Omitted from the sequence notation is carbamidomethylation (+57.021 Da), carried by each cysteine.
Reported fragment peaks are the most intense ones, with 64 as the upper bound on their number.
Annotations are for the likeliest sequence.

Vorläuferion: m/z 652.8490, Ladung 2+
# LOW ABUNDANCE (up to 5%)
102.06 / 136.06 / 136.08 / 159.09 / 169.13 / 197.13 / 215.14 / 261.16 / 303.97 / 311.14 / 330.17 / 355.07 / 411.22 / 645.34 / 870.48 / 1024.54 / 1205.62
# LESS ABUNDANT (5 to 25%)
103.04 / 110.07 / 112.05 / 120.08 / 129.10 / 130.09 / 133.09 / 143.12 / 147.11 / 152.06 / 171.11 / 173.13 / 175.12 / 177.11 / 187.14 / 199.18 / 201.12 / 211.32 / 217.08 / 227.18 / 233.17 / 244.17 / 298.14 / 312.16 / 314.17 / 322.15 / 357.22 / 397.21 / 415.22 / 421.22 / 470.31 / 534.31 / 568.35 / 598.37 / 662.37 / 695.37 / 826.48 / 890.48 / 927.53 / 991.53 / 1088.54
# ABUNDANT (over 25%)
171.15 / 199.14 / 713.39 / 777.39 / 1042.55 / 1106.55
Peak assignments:
- a2, 171.15
- y9-CH4SO, 1042.55
- y6, 777.39
- y9, 1106.55
- b2, 199.14
- y6-CH4SO, 713.39
- y5, 662.37
- y8-CH4SO, 927.53
- y7, 890.48
- y1, 175.12
- y8, 991.53
- b4, 415.22
- b4-H2O, 397.21
- b3, 314.17
- y5-CH4SO, 598.37
- int. DT, 217.08
- y7-CH4SO, 826.48
- y3, 421.22
- y2, 322.15
- y4, 534.31
- y9-H2O, 1088.54
- y4-CH4SO, 470.31
- y3-CH4SO, 357.22
- int. TI-CO, 187.14
- int. DTI-H2O, 312.16
- int. TI, 215.14
- int. TI-H2O, 197.13
- int. DTI, 330.17
- y10, 1205.62
- y5-NH3, 645.34
Possible identities:
1) VVDTIDQLVM(ox)R (confidence 99%)
Formula: C55H97N15O19S
Monoisotopic mass: 1303.6806 Da
Error: +2.2 ppm
Bonds covered: 10 of 10
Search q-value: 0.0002
Taxon: Mus musculus
Observed mass: 1303.683 Da

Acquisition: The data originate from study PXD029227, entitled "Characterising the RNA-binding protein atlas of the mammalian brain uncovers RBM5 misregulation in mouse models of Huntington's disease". Derived from Mus musculus. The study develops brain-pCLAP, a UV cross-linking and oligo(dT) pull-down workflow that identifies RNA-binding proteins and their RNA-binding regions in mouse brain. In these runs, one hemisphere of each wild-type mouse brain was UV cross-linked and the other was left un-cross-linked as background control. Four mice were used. Sample details: material: brain hemisphere dissociated cells; genotype: wild type (R6/2 littermate); treatment: UV cross-linked (254 nm); extract: oligo(dT) pull-down of RNA-bound peptides; method: Q Exactive HF, C18 nanoLC, DDA. The digestion used trypsin. Which fragmentation method? HCD.